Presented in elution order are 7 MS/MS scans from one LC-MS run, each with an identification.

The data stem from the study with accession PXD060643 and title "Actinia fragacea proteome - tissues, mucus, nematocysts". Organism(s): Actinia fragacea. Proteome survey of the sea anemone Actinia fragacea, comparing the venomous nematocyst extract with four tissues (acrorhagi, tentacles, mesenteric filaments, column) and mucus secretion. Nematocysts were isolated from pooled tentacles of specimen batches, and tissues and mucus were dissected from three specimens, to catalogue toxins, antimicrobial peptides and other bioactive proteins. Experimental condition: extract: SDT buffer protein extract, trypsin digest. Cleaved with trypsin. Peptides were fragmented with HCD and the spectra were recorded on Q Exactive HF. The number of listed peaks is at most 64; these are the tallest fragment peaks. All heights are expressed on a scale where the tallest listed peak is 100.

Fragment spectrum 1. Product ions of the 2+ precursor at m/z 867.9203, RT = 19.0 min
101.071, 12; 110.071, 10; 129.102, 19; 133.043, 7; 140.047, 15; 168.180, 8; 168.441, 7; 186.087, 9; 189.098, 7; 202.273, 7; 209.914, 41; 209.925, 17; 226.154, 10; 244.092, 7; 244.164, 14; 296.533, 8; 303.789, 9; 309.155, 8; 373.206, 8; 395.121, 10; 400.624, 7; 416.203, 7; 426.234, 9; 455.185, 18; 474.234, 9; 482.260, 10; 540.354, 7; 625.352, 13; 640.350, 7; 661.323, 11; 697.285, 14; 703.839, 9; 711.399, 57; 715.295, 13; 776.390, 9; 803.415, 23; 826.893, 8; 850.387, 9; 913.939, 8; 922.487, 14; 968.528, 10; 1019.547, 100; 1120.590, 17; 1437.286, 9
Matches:
* GGGQGEQTPPNPPATTPK as its M+1 isotope, fairly confident, 90%
Chemical formula: C73H116N22O27; Theoretical neutral mass: 1732.8380 Da; Intensity explained: 44%; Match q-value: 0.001
Peak annotations: 244.16: y2+ | 711.40: y7+ | 922.49: y9+ | 1019.55: y10+ | 1120.59: y11+ | 715.30: b8+ | 129.10: y1-H2O+ | 226.15: y2-H2O+ | 697.29: b8-H2O+ | 309.16: int(PPN) | 101.07: imm(Q)

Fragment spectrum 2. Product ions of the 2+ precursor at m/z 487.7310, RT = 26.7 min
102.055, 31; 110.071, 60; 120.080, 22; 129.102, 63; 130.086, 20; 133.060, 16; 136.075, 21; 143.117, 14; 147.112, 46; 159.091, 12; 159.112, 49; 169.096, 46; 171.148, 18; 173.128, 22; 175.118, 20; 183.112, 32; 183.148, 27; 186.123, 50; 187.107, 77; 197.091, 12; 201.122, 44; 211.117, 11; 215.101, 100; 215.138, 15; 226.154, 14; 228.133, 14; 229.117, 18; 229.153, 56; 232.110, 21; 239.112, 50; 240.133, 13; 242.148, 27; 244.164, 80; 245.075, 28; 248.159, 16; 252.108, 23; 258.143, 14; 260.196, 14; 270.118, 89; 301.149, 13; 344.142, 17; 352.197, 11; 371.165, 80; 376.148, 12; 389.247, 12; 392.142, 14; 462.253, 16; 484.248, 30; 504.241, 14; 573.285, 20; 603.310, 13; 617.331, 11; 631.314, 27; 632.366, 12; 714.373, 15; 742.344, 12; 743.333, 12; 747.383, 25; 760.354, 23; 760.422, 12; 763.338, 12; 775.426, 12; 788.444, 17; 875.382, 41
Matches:
* VDEFITHN, confident, 99%
Chemical formula: C43H63N11O15; Theoretical neutral mass: 973.4505 Da; Intensity explained: 39%; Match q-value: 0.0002; Specificity: one end was not made by the enzyme
Peak annotations: 133.06: y1+ | 270.12: y2+ | 371.17: y3+ | 484.25: y4+ | 631.31: y5+ | 760.35: y6+ | 875.38: y7+ | 215.10: b2+ | 344.14: b3+ | 252.11: y2-H2O+ | 742.34: y6-H2O+ | 743.33: y6-NH3+ | 197.09: b2-H2O+ | 187.11: a2+ | 352.20: int(ITH) | 392.14: int(DEF) | 102.06: imm(E) | 110.07: imm(H) | 120.08: imm(F)

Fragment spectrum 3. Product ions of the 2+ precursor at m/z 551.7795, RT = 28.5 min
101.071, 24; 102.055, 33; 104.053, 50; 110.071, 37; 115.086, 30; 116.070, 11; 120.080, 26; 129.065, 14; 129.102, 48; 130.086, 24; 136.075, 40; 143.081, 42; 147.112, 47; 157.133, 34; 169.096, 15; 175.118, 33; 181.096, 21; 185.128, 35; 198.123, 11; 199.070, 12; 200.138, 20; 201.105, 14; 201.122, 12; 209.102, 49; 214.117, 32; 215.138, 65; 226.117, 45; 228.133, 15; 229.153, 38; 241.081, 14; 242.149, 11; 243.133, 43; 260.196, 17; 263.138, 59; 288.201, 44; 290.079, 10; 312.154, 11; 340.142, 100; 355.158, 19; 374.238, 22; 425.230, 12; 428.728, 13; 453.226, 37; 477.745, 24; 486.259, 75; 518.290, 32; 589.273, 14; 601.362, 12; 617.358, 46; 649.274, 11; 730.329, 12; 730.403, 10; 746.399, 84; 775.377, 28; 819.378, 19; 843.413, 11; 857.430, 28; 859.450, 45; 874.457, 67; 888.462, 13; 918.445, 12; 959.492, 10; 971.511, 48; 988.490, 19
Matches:
* MPQEVTEIR, confident, 99%
Chemical formula: C46H79N13O16S; Theoretical neutral mass: 1101.5488 Da; Intensity explained: 33%; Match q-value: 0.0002; Specificity: one end was not made by the enzyme
Peak annotations: 175.12: y1+ | 288.20: y2+ | 518.29: y4+ | 617.36: y5+ | 746.40: y6+ | 874.46: y7+ | 971.51: y8+ | 486.26: y8++ | 857.43: y7-NH3+ | 428.73: y7-H2O++ | 477.75: y8-NH3++ | 201.11: a2+ | 355.16: int(PQE) | 101.07: imm(Q) | 102.06: imm(E) | 104.05: imm(M)

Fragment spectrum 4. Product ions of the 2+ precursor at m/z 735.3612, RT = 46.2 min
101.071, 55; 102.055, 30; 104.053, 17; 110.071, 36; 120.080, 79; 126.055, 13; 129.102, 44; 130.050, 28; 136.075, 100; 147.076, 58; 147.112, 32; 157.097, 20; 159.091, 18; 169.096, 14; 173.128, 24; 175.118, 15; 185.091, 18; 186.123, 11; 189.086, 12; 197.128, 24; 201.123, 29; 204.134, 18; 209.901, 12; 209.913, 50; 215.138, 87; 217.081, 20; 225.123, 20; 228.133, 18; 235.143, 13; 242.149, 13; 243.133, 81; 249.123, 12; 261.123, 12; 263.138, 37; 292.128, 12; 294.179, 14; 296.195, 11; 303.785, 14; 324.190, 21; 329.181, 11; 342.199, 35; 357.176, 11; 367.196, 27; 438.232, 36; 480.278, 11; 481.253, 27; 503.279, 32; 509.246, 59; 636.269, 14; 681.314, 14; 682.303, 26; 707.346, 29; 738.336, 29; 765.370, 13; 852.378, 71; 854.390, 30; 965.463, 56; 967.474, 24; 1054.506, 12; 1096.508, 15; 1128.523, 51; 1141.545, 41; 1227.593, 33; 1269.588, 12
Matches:
* SLQSSLTQYAESR, fairly confident, 85%
Chemical formula: C61H100N18O24; Theoretical neutral mass: 1468.7158 Da; Intensity explained: 21%; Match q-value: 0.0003; Specificity: one end was not made by the enzyme
Peak annotations: 175.12: y1+ | 854.39: y7+ | 967.47: y8+ | 1054.51: y9+ | 1141.55: y10+ | 1269.59: y11+ | 201.12: b2+ | 329.18: b3+ | 173.13: a2+ | 101.07: imm(Q) | 102.06: imm(E) | 136.08: imm(Y)

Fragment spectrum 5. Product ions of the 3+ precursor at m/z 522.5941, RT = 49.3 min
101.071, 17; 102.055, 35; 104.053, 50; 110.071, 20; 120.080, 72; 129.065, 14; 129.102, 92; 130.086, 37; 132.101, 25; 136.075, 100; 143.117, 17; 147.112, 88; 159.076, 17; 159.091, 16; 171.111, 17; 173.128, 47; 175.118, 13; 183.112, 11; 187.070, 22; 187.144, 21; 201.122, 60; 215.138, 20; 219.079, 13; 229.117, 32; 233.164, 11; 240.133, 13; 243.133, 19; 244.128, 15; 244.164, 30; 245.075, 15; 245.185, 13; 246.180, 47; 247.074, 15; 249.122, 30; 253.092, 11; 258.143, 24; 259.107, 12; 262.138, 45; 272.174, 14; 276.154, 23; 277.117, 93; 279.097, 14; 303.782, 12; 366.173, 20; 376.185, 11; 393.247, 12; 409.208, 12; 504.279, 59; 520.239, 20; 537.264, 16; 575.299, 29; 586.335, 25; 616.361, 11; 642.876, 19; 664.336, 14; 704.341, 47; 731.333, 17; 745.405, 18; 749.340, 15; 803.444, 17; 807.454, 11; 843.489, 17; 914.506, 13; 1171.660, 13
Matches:
* KDEFQTLEADIEK, confident, 99%
Chemical formula: C68H108N16O26; Theoretical neutral mass: 1564.7621 Da; Intensity explained: 32%; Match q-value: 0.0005; Specificity: one end was not made by the enzyme
Peak annotations: 147.11: y1+ | 276.15: y2+ | 575.30: y5+ | 704.34: y6+ | 244.13: b2+ | 520.24: b4+ | 749.34: b6+ | 129.10: y1-H2O+ | 130.09: y1-NH3+ | 258.14: y2-H2O+ | 731.33: b6-H2O+ | 366.17: b6-H2O++ | 101.07: imm(Q) | 102.06: imm(E) | 120.08: imm(F)

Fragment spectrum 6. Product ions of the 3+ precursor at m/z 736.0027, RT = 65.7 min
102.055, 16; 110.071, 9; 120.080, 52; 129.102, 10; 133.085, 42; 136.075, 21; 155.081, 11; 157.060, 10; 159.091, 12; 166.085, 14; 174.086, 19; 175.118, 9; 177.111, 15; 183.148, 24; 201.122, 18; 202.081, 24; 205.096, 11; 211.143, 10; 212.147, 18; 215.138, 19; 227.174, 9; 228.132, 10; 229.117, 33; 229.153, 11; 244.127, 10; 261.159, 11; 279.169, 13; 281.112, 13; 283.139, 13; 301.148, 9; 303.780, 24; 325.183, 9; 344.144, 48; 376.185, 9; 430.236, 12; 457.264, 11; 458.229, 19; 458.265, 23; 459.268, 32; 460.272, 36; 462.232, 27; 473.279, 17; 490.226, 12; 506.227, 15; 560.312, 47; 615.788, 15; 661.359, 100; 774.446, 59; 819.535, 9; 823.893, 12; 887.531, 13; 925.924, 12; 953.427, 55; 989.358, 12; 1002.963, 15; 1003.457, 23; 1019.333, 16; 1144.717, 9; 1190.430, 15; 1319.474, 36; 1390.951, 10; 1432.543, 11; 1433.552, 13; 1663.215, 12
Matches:
* NSVGSDC(cam)YVADEIITSAAGVR, carrying a sodium ion in place of a proton (+21.982 Da) at an undetermined site, fairly confident, 90%
Peak annotations: 175.12: y1+ | 473.28: y5+ | 560.31: y6+ | 661.36: y7+ | 774.45: y8+ | 887.53: y9+ | 823.89: y15++ | 953.43: y18++ | 1002.96: y19++ | 202.08: b2+ | 301.15: b3+ | 1190.43: b11+ | 1319.47: b12+ | 1432.54: b13+ | 283.14: b3-H2O+ | 174.09: a2+ | 228.13: int(AGV) | 244.13: int(SVG) | 457.26: int(EIIT) | 102.06: imm(E) | 136.08: imm(Y) | 1003.46: y19++ iso1 | 1433.55: b13+ iso1

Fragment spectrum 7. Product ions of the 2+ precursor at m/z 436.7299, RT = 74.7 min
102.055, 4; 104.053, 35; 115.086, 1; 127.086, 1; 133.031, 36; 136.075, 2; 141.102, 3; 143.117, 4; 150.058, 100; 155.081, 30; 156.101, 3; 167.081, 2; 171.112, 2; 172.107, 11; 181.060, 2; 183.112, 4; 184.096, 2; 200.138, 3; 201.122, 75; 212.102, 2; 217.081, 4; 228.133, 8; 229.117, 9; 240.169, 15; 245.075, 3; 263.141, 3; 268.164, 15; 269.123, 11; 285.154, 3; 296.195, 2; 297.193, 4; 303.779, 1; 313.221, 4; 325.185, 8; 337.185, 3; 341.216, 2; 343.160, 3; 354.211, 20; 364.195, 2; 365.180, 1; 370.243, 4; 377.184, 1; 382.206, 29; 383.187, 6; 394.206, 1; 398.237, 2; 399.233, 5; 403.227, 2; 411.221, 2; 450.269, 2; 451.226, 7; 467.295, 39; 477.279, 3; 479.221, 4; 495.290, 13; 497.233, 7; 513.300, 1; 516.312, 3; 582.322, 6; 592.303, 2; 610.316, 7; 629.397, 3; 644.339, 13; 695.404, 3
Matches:
* DLPGIGGIM, confident, 98%
Chemical formula: C38H65N9O12S; Theoretical neutral mass: 871.4473 Da; Intensity explained: 62%; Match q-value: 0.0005; Specificity: one end was not made by the enzyme
Peak annotations: 150.06: y1+ | 263.14: y2+ | 377.18: y4+ | 644.34: y7+ | 229.12: b2+ | 383.19: b4+ | 610.32: b7+ | 365.18: b4-H2O+ | 592.30: b7-H2O+ | 201.12: a2+ | 582.32: a7+ | 127.09: int(PG-CO) | 143.12: int(GI-CO) | 155.08: int(PG) | 171.11: int(GI) | 228.13: int(GIG) | 268.16: int(LPG) | 285.15: int(GIGG) | 325.19: int(PGIG) | 341.22: int(IGGI) | 382.21: int(PGIGG) | 495.29: int(PGIGGI) | 104.05: imm(M)